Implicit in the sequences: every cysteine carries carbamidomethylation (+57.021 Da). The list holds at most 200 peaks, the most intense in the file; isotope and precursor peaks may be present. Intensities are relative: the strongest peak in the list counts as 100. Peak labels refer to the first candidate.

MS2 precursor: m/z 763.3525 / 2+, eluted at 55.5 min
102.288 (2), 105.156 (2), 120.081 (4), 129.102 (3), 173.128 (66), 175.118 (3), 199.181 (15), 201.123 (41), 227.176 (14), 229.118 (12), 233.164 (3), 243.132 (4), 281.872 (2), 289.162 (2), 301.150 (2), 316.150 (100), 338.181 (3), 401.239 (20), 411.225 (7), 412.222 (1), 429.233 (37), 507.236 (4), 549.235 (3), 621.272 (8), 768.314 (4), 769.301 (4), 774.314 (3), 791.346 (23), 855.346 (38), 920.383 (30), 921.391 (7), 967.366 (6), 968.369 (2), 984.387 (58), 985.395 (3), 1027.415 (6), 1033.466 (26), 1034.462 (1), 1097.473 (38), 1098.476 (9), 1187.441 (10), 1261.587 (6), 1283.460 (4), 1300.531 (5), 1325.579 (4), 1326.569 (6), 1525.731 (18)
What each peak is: 173.128 [a2], 175.118 [y1], 199.181 [internal-II-CO], 201.123 [b2], 227.176 [internal-II], 229.118 [internal-ID], 243.132 [internal-IE], 289.162 [y2], 316.150 [b3], 401.239 [a4], 411.225 [b4-H2O], 429.233 [b4], 507.236 [y4], 549.235 [y9(2+)], 621.272 [y5], 768.314 [y6], 791.346 [y7-CH4SO], 855.346 [y7], 920.383 [y8-CH4SO], 921.391 [y8-CH4SO 13C], 967.366 [y8-NH3], 968.369 [y8-NH3 13C], 984.387 [y8], 985.395 [y8 13C], 1033.466 [y9-CH4SO], 1034.462 [y9-CH4SO 13C], 1097.473 [y9], 1098.476 [y9 13C], 1261.587 [y11-CH4SO], 1325.579 [y11]
Candidate sequences: {"SIDIIESM(ox)NSMNR": "very strong, 99%"}
Formula: C60H104N18O24S2
Monoisotopic mass: 1524.6912 Da
Mass error: -0.5 ppm
Share of listed intensity explained: 89%
Backbone bonds with an ion: 10 of 12
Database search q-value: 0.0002
Protein: Male fertility factor kl3 (kl-3, A8Y5B7)
Protein positions: 1730-1742
Organism: Drosophila melanogaster
Observed mass: 1524.690 Da
Order not shown by the fragments: S1-I2, S10-M11

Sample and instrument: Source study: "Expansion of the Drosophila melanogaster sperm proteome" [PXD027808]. Organism of origin: Drosophila melanogaster. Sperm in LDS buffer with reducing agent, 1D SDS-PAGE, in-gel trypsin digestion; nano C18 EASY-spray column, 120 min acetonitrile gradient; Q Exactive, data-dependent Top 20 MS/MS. Conditions of this sample: strain: w1118; material: sperm from seminal vesicles; time: 7 days old; medium: cornmeal medium. Cleaved with trypsin. The mass spectrometer was Q Exactive.